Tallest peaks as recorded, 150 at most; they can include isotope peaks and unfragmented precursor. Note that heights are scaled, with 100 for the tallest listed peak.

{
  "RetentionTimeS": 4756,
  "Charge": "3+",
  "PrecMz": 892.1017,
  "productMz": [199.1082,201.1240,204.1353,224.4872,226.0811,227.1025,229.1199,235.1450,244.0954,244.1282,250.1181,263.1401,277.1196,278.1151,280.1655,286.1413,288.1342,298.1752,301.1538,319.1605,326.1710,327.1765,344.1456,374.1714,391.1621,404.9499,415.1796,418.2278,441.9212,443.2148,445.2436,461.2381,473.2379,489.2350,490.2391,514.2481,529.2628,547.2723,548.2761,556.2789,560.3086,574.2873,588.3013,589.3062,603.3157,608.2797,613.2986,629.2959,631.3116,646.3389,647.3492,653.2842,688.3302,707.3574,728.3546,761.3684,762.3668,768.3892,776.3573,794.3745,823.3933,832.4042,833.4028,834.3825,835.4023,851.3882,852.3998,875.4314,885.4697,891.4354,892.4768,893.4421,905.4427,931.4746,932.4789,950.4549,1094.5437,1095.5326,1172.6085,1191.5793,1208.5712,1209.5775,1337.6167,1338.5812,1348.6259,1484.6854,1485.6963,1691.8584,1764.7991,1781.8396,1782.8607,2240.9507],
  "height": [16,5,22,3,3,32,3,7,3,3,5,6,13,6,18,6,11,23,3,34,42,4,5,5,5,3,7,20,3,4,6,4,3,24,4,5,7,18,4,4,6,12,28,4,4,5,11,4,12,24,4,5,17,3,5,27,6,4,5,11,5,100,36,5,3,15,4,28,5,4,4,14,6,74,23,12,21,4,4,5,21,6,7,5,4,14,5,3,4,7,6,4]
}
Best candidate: GTFPEVYVPTVFENYVADVEVDGK (confidence 99%)
Modified residues: none
Calculated mass: 2673.2850 Da
Protein's organism: Verticillium dahliae
Measured neutral mass: 2673.283 Da
Order not shown by the fragments: G1-V6, P9-V11, G23-K24
Interpreted peaks: 204.1353 -> y2; 319.1605 -> y3; 418.2278 -> y4; 547.2723 -> y5; 646.3389 -> y6; 761.3684 -> y7; 832.4042 -> y8; 931.4746 -> y9; 1094.5437 -> y10; 1208.5712 -> y11; 1337.6167 -> y12; 1484.6854 -> y13; 1781.8396 -> y16; 631.3116 -> b6; 794.3745 -> b7; 301.1538 -> y3-18; 529.2628 -> y5-18; 834.3825 -> y15-17^2+; 1764.7991 -> y16-17; 288.1342 -> b3-18; 613.2986 -> b6-18; 776.3573 -> b7-18; 875.4314 -> b8-18; 1172.6085 -> b11-18; 603.3157 -> a6; 199.1082 -> int(PT); 201.1240 -> int(TV); 227.1025 -> int(PE); 229.1199 -> int(EV); 235.1450 -> int(VY-28); 250.1181 -> int(NY-28); 263.1401 -> int(VY); 277.1196 -> int(FE); 278.1151 -> int(NY); 280.1655 -> int(VPT-18); 286.1413 -> int(VAD); 298.1752 -> int(VPT); 326.1710 -> int(PEV); 344.1456 -> int(DVE); 374.1714 -> int(FPE); 391.1621 -> int(FEN); 415.1796 -> int(ADVE); 443.2148 -> int(DVEV); 445.2436 -> int(PTVF); 461.2381 -> int(YVPT); 473.2379 -> int(FPEV); 489.2350 -> int(PEVY); 574.2873 -> int(PTVFE); 588.3013 -> int(PEVYV); 688.3302 -> int(PTVFEN); 327.1765 -> int(PEV) isotope; 490.2391 -> int(PEVY) isotope; 548.2761 -> y5 isotope; 589.3062 -> int(PEVYV) isotope; 762.3668 -> y7 isotope; 833.4028 -> y8 isotope; 932.4789 -> y9 isotope; 1209.5775 -> y11 isotope; 1485.6963 -> y13 isotope

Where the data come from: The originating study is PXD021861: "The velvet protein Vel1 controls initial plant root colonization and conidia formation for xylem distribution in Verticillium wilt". Origin (species): Verticillium dahliae JR2. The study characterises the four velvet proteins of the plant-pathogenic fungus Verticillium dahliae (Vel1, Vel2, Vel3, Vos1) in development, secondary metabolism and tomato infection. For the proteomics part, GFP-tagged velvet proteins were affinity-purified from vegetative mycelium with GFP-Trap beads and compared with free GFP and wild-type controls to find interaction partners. Sample details: strain: JR2; material: vegetative mycelium; medium: potato dextrose medium; time: 72 h growth; extract: GFP-Trap affinity pull-down eluate. Digest: trypsin. Tandem mass spectra were obtained on Q Exactive HF by means of HCD fragmentation.